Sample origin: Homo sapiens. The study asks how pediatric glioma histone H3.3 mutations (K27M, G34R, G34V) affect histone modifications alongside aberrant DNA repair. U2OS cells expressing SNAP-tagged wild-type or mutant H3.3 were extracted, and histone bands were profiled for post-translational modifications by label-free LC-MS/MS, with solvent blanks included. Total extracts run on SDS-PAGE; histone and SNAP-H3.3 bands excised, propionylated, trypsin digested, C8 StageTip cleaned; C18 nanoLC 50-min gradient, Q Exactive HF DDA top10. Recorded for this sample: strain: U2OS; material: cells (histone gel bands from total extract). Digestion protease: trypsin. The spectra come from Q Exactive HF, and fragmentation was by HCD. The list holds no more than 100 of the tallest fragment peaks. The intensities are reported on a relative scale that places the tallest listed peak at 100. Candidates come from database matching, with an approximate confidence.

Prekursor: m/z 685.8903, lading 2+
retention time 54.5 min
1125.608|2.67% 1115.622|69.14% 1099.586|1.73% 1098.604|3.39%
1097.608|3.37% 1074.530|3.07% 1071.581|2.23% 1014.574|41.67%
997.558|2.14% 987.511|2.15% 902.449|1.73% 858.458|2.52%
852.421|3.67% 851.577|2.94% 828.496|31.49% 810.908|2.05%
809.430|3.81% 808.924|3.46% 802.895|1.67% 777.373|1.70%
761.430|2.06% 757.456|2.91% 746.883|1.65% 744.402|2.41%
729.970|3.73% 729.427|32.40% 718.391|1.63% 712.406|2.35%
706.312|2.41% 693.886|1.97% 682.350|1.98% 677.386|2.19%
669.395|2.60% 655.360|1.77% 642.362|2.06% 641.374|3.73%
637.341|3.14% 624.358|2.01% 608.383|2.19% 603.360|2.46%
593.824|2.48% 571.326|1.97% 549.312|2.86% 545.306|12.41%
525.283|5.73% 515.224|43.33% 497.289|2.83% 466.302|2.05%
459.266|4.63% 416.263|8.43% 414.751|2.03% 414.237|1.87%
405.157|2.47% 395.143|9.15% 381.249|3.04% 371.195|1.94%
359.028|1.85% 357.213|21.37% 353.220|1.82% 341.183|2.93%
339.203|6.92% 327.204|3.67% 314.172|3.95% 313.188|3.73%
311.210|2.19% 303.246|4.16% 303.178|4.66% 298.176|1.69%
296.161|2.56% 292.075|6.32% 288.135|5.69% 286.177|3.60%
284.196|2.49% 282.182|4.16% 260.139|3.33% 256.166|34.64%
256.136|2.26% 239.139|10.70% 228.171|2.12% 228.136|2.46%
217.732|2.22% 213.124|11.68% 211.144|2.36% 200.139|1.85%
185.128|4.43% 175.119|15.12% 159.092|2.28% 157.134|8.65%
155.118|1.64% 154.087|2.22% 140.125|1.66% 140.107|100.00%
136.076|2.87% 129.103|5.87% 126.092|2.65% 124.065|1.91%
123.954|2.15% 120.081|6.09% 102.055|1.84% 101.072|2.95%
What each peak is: 101.072 -> immonium Q, 102.055 -> immonium E, 159.092 -> immonium W, 175.119 -> y1, 228.171 -> a2, 239.139 -> b2-NH3, 256.166 -> b2, 260.139 -> TW-CO internal, 284.196 -> VK[+56.0262] internal, 286.177 -> K[+56.0262]T internal, 288.135 -> TW internal, 296.161 -> K[+56.0262]E-H2O internal, 303.178 -> y2, 314.172 -> K[+56.0262]E internal, 339.203 -> b3-H2O, 357.213 -> b3, 371.195 -> ELQ internal, 414.751 -> y6 2+, 416.263 -> y3, 525.283 -> b4-H2O, 545.306 -> y4, 549.312 -> y8-H2O 2+, 571.326 -> K[+56.0262]TWV internal, 641.374 -> y9-H2O 2+, 642.362 -> b5, 677.386 -> prec-NH3 2+, 712.406 -> y5-NH3, 729.427 -> y5, 828.496 -> y6, 1014.574 -> y7, 1097.608 -> y8-H2O, 1098.604 -> y8-NH3, 1115.622 -> y8
Leading candidate: AK[+56.0262]TWVK[+56.0262]ELQR
Match confidence: 0.90
Formula: C63H103N17O17
Share of listed intensity explained: 51%
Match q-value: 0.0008
Protein: Ras-related protein Rab-5B (RAB5B, P61020)
Residues: 111-120
Species: Homo sapiens
Measured neutral mass: 1369.766 Da